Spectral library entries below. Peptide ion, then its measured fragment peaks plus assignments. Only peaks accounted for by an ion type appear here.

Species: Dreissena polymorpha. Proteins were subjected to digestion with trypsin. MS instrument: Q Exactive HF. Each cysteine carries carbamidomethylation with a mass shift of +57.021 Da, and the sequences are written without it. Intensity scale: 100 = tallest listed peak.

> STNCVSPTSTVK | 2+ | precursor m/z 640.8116
```
MZ 129.102 rel 29.93 annotation y1-H2O
MZ 133.043 rel 8.42 annotation immonium C(cam)
MZ 147.113 rel 22.46 annotation y1
MZ 161.092 rel 25.51 annotation a2
MZ 171.076 rel 12.63 annotation b2-H2O
MZ 189.087 rel 12.12 annotation b2
MZ 275.079 rel 23.62 annotation internal NC
MZ 285.117 rel 7.70 annotation b3-H2O
MZ 463.163 rel 7.88 annotation b4
MZ 632.363 rel 57.13 annotation y6
MZ 701.382 rel 9.29 annotation y7-H2O
MZ 719.390 rel 100.00 annotation y7
MZ 818.457 rel 39.11 annotation y8
MZ 978.490 rel 12.52 annotation y9
MZ 1092.537 rel 11.52 annotation y10
```
Confidence: 0.99

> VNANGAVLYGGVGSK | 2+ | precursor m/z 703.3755
```
MZ 129.103 rel 18.12 annotation y1-H2O
MZ 147.113 rel 10.97 annotation y1
MZ 158.092 rel 12.78 annotation internal NA-CO
MZ 186.088 rel 22.13 annotation internal NA
MZ 186.124 rel 11.90 annotation a2
MZ 197.092 rel 27.03 annotation b2-NH3
MZ 214.118 rel 100.00 annotation b2
MZ 228.134 rel 5.01 annotation internal GAV
MZ 234.145 rel 9.16 annotation y2
MZ 243.108 rel 15.73 annotation internal ANG
MZ 285.156 rel 28.70 annotation b3
MZ 291.166 rel 48.02 annotation y3
MZ 342.177 rel 9.29 annotation internal NGAV
MZ 377.183 rel 5.40 annotation internal YGGV
MZ 390.234 rel 15.80 annotation y4
MZ 439.190 rel 12.67 annotation b5-NH3
MZ 447.256 rel 31.37 annotation y5
MZ 510.231 rel 11.40 annotation b6-NH3
MZ 667.340 rel 95.69 annotation y7
MZ 780.425 rel 91.53 annotation y8
MZ 879.493 rel 62.11 annotation y9
MZ 950.529 rel 14.85 annotation y10
MZ 1007.553 rel 45.87 annotation y11
MZ 1121.597 rel 26.31 annotation y12
```
Confidence: 0.99

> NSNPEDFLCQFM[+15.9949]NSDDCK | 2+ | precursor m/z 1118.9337
```
MZ 184.072 rel 15.38 annotation b2-H2O
MZ 185.056 rel 21.81 annotation b2-NH3
MZ 199.108 rel 17.97 annotation internal PE-CO
MZ 202.082 rel 95.80 annotation b2
MZ 212.103 rel 12.73 annotation internal NP
MZ 227.103 rel 40.84 annotation internal PE
MZ 298.115 rel 14.72 annotation b3-H2O
MZ 299.099 rel 14.18 annotation b3-NH3
MZ 307.144 rel 96.56 annotation y2
MZ 316.124 rel 36.64 annotation b3
MZ 342.129 rel 100.00 annotation internal PED
MZ 422.173 rel 30.29 annotation y3
MZ 456.173 rel 14.37 annotation internal NPED
MZ 489.199 rel 31.68 annotation internal PEDF
MZ 525.198 rel 14.22 annotation b5-NH3
MZ 537.195 rel 28.80 annotation y4
MZ 602.284 rel 18.76 annotation internal PEDFL
MZ 624.230 rel 47.40 annotation y5
MZ 640.227 rel 15.14 annotation b6-NH3
MZ 721.248 rel 7.36 annotation y6-NH3
MZ 738.270 rel 60.08 annotation y6
MZ 786.311 rel 14.23 annotation b7-H2O
MZ 804.314 rel 13.84 annotation b7
MZ 821.307 rel 29.31 annotation y7-CH4SO
MZ 885.305 rel 47.25 annotation y7
MZ 900.378 rel 7.98 annotation b8-NH3
MZ 917.404 rel 7.69 annotation b8
MZ 961.381 rel 19.23 annotation y15 2+
MZ 968.374 rel 45.19 annotation y8-CH4SO
MZ 1032.375 rel 49.54 annotation y8
MZ 1096.438 rel 7.40 annotation y9-CH4SO
MZ 1143.405 rel 23.97 annotation y9-NH3
MZ 1160.445 rel 26.62 annotation y9
MZ 1256.464 rel 61.30 annotation y10-CH4SO
MZ 1303.444 rel 14.69 annotation y10-NH3
MZ 1320.469 rel 70.53 annotation y10
MZ 1369.561 rel 34.73 annotation y11-CH4SO
MZ 1433.549 rel 43.82 annotation y11
MZ 1516.625 rel 25.88 annotation y12-CH4SO
MZ 1580.609 rel 30.48 annotation y12
MZ 1695.648 rel 22.23 annotation y13
MZ 1921.754 rel 22.84 annotation y15
```
Confidence: 0.99